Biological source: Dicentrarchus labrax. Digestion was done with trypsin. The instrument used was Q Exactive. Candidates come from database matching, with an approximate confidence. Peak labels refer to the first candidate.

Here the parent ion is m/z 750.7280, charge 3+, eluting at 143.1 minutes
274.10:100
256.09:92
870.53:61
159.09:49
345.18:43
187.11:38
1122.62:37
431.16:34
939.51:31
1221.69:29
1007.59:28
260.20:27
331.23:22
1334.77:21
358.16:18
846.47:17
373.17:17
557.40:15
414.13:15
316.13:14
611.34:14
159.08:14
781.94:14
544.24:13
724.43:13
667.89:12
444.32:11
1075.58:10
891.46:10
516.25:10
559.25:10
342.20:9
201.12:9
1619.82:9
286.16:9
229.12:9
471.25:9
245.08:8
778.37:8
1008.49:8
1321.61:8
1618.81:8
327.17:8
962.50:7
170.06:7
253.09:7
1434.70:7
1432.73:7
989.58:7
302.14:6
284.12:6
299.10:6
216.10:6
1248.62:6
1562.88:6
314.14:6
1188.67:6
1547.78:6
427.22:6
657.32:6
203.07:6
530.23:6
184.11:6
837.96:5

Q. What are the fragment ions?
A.
b2 159.08
Imm-W 159.09
int(DI-CO) 201.12
int(SD) 203.07
int(DI) 229.12
int(ED) 245.08
int(DH) 253.09
b3-H2O 256.09
y2 260.20
b3 274.10
int(SDV-H2O) 284.12
int(VW) 286.16
int(SDV) 302.14
int(PTD) 314.14
int(WE) 316.13
y3 331.23
int(DIL) 342.20
a4 345.18
int(EDI) 358.16
b4 373.17
int(PTDI) 427.22
int(WED) 431.16
y4 444.32
int(EDIL) 471.25
int(DVWE) 530.23
int(WEDI) 544.24
y5 557.40
b5 559.25
y11 2+ 611.34
y12 2+ 667.89
y13 2+ 724.43
y14 2+ 781.94
y15-NH3 2+ 837.96
y15 2+ 846.47
y8 870.53
y16 2+ 939.51
y9-H2O 989.58
y9 1007.59
y10 1122.62
y11 1221.69
y12 1334.77
y14 1562.88

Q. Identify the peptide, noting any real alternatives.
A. ASDVWEDILVDHPTDILALK
Reliability: 99%

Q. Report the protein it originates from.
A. Tetratricopeptide repeat protein 38 (ttc38, A0A8C4HFX0), residues 127 to 146.

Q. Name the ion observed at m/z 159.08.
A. m/z 159.08 is assigned as b2, that is, the first 2 residues (AS), charge 1+.

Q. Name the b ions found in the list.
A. b2, b3, b4 and b5.

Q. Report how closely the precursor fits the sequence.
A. That is an error of +1.9 ppm, since the calculated m/z is 750.7266.